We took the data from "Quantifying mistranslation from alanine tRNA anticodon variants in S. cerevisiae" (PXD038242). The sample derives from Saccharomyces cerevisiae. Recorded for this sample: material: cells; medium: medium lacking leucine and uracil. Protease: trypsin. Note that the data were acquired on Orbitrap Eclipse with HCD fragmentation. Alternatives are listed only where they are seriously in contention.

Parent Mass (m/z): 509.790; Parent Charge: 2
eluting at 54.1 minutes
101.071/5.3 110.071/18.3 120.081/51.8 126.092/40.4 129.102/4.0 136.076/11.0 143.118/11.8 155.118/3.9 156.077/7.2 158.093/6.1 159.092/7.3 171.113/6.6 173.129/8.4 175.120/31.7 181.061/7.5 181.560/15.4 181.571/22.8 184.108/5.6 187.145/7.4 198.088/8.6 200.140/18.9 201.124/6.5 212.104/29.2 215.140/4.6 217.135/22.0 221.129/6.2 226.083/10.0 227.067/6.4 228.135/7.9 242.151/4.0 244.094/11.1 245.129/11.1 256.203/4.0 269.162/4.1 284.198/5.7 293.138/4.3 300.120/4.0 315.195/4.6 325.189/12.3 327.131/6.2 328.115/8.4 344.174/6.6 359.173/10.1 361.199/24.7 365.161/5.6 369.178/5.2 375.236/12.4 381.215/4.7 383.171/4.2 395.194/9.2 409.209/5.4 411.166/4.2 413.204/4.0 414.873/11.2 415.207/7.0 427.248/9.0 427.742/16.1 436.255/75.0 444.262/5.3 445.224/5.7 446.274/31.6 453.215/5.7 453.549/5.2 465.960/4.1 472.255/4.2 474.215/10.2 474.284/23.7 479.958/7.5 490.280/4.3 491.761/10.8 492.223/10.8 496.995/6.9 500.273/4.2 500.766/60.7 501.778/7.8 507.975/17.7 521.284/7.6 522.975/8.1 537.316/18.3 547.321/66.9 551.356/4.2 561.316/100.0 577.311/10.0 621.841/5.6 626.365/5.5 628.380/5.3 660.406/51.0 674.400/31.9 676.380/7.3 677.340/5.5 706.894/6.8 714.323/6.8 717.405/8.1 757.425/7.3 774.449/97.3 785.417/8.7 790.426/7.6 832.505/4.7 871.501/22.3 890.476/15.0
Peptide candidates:
1. FPNLTASIR, 99%
Modified residues: none
Explained intensity: 38%
Cleavages seen: 7 of 8
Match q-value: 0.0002
Source protein: Glutamate--cysteine ligase (GSH1, P32477)
Position in protein: 197-205
Neutral mass: 1017.565 Da
Marked peaks:
- 120.08: imm(F)
- 158.09: y1-NH3
- 175.12: y1
- 217.14: a2
- 245.13: b2
- 325.19: internal PNL
- 359.17: b3
- 375.24: y3
- 427.25: y8-H2O 2+
- 427.74: y8-NH3 2+
- 436.26: y8 2+
- 444.26: a4
- 446.27: y4
- 472.26: b4
- 547.32: y5
- 660.41: y6
- 757.43: y7-NH3
- 774.45: y7
- 871.50: y8